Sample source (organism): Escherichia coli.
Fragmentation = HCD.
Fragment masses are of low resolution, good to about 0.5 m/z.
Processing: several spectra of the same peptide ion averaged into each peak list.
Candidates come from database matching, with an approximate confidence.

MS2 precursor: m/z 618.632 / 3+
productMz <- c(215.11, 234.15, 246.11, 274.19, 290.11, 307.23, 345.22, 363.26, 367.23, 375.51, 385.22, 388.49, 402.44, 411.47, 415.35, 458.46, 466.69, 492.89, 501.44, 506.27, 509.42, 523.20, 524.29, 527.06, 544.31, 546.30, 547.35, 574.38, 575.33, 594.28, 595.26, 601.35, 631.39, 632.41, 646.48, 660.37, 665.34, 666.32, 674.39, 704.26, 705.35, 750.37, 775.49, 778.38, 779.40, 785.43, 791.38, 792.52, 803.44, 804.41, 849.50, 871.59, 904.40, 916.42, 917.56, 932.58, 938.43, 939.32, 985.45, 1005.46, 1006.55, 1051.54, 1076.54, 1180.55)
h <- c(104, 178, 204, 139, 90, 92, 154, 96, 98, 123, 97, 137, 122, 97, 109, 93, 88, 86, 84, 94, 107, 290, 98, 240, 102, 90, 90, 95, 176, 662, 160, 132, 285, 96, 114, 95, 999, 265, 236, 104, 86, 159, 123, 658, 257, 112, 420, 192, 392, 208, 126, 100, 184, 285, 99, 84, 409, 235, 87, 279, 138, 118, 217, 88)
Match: MKSDLVELC(+57.02)LAAC(+57.02)ESK
How sure: 99%
Modified residues: carbamidomethylation on C9 and carbamidomethylation on C13; Molecular formula: C76H132N20O27S3; Matched intensity: 52%; Backbone bonds with an ion: 10 of 15; Protein: Phosphoribosylamine--glycine ligase (purD, P15640); Location: 303-318
Peak labels:
234.15 y2
345.22 y3-H2O
363.26 y3
402.44 b7++
523.20 y4
524.29 y4 13C
575.33 b5
594.28 y5
665.34 y6
674.39 b6
778.38 y7
779.40 y7 13C
785.43 b7-H2O
803.44 b7
804.41 b7 13C
916.42 b8
917.56 b8 13C
938.43 y8
939.32 y8 13C
1051.54 y9
1076.54 b9
1180.55 y10